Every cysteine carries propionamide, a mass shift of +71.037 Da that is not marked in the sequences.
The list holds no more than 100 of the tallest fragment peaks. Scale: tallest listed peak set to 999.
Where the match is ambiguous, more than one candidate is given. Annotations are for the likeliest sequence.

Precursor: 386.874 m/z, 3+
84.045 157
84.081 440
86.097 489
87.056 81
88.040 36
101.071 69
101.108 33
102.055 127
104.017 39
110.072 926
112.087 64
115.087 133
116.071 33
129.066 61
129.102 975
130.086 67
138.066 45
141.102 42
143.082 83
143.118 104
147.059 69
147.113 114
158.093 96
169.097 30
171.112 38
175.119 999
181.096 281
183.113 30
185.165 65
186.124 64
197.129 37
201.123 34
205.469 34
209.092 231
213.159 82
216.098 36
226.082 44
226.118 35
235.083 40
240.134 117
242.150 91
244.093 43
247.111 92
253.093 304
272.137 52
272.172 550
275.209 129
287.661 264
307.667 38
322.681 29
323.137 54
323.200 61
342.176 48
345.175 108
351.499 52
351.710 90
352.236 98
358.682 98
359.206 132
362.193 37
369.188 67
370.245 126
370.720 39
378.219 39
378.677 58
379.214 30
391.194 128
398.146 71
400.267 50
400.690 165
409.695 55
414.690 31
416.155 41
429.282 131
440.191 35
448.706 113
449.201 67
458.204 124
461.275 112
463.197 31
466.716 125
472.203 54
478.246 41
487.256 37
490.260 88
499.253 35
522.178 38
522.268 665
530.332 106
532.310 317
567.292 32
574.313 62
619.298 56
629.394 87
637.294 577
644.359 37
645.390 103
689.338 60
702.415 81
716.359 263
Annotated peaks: {"175.12": "y1 +R", "391.19": "y3 +TD", "490.26": "y4 +V", "716.36": "y6 +PE", "358.68": "y6^2", "487.26": "y8^2 +EK", "186.12": "b2 +GK", "158.09": "y1-17", "272.14": "y2-18", "478.25": "y8-18^2", "169.10": "b2-17", "84.05": "imm E-18", "84.08": "imm K-17", "88.04": "imm D", "101.11": "imm K", "102.06": "imm E", "112.09": "imm R-17"}
Hits:
* GKEKPEVTDR (highly likely)
Mods: none
Matched intensity: 21%
Bond coverage: 5 of 9
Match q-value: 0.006
Protein: SR-related and CTD-associated factor 4 (SCAF4, O95104)
Measured neutral mass: 1157.600 Da

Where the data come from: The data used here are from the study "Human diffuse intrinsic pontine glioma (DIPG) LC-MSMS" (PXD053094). The sample was sourced from Homo sapiens. Sample conditions: material: anti-Flag immunoprecipitate from whole-cell lysate; extract: Flag affinity pull-down, SDS-PAGE gel bands. Digestion: trypsin. Data were collected with HCD fragmentation on Q Exactive HF.